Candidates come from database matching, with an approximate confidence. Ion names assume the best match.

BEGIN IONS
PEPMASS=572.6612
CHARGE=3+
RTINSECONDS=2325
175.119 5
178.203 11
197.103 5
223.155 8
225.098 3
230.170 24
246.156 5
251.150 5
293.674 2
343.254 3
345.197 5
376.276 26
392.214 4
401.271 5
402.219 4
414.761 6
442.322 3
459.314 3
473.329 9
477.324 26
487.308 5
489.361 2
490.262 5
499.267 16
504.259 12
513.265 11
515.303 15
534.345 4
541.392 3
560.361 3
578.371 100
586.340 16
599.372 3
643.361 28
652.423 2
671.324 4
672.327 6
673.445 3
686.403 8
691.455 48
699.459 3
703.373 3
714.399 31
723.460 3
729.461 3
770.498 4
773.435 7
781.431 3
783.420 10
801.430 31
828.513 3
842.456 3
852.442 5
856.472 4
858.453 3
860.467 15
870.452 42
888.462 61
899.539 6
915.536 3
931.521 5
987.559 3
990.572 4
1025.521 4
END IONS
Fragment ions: [(376.276, "y1"), (477.324, "y2"), (578.371, "y3"), (691.455, "y4"), (828.513, "y5"), (414.761, "y5++"), (345.197, "b1"), (402.219, "b2"), (515.303, "b3"), (586.340, "b4"), (643.361, "b5"), (714.399, "b6"), (801.430, "b7"), (888.462, "b8"), (1025.521, "b9"), (513.265, "b9++"), (459.314, "y2-H2O"), (560.361, "y3-H2O"), (673.445, "y4-H2O"), (783.420, "b7-H2O"), (870.452, "b8-H2O"), (504.259, "b9-H2O++"), (487.308, "a3"), (686.403, "a6"), (773.435, "a7"), (860.467, "a8"), (197.103, "internal SH-CO"), (223.155, "internal HI-CO"), (225.098, "internal SH"), (251.150, "internal HI"), (230.170, "intact tag")]
Plausible peptides:
- [+229.1629]-DGLAGASSHITTK[+229.1629] (0.99)
Chemical formula: C68[13C]8H128N18[15N]2O24; Mass error: -0.1 ppm; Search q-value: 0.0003; Order taken from the database: none
Probable co-eluting peptide: [+229.1629]-LVVTGAEAR (2+, m/z 572.85): y1 175.119, y2 246.156, b2 442.322, b3 541.392, b5 699.459, y7 703.373, b6 770.498, b7 899.539

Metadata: The sample was prepared from Mus musculus. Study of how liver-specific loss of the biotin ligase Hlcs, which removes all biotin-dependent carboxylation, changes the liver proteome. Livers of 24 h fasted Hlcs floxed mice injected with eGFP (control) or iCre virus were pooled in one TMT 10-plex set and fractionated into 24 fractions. Conditions of this sample: run type: fraction series; material: liver; genotype: Hlcs floxed; time: 24 h fasted; tmt mix: eGFP-injected control and iCre-injected Hlcs liver knockout; fraction: 3. Proteins were subjected to digestion with trypsin. Spectra were recorded on Orbitrap Fusion Lumos using HCD fragmentation.